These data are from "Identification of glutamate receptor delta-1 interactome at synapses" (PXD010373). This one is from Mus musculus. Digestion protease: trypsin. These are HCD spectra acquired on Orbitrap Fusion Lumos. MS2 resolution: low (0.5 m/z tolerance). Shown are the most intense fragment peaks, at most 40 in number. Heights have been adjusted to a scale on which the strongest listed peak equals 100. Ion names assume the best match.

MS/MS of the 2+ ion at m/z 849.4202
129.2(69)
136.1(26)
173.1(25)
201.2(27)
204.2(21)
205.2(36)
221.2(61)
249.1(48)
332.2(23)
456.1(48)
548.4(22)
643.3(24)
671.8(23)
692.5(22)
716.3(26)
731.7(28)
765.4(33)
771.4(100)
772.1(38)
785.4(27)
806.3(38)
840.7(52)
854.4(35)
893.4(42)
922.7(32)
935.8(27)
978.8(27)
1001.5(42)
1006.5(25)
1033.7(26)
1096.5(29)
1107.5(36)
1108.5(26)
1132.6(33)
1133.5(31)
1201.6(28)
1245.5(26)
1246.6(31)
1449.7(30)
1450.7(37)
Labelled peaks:
- 806.3: y7
- 893.4: y8
- 1006.5: y9
- 1107.5: y10
- 785.4: y14^2
- 692.5: b6
- 129.2: y1-H2O
- 332.2: y3-NH3
- 1245.5: b11-NH3
- 840.7: precursor-H2O^2
- 1108.5: y10 isotope
Proposed sequence: KFTDVTLSPWSSDSK (0.90)
Mods: none | Molecular formula: C76H116N18O26 | Mass error: -2.9 ppm | Explained intensity: 28% | Backbone bonds with an ion: 5 of 14 | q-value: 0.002 | Species: Mus musculus | Neutral mass: 1696.826 Da